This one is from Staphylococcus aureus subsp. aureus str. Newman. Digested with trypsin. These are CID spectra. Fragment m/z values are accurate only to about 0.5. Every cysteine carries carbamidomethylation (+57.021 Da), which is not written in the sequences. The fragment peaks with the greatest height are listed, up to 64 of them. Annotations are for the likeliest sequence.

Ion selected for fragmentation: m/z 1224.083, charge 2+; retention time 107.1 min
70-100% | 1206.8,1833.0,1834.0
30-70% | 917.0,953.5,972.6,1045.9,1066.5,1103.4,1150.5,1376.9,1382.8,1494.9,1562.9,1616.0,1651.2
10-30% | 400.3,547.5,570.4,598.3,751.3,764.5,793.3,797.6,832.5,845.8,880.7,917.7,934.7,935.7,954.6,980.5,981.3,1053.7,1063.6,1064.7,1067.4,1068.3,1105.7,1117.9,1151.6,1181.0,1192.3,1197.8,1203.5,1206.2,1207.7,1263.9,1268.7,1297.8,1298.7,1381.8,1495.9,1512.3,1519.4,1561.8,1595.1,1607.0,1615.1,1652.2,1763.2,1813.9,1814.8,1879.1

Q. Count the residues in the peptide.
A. 21 residues long.

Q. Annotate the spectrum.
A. {"y4": 400.3, "y5": 547.5, "y8": 934.7, "y9": 1063.6, "y10": 1150.5, "y11": 1263.9, "y12": 1376.9, "y14": 1607.0, "y16": 1833.0, "y16^2": 917.0, "y17^2": 981.3, "y18^2": 1045.9, "y19^2": 1103.4, "b11": 1297.8, "b15": 1813.9, "b5-17": 598.3, "b9-18": 1053.7, "y10 M+1": 1151.6, "b11 M+1": 1298.7, "y16 M+1": 1834.0}

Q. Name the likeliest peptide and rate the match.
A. EIDEQPETELLSEYHSFKPVG
Probability correct: 99%

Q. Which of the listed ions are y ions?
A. y4, y5, y8, y9, y10, y11, y12, y14, y16, y17, y18 and y19.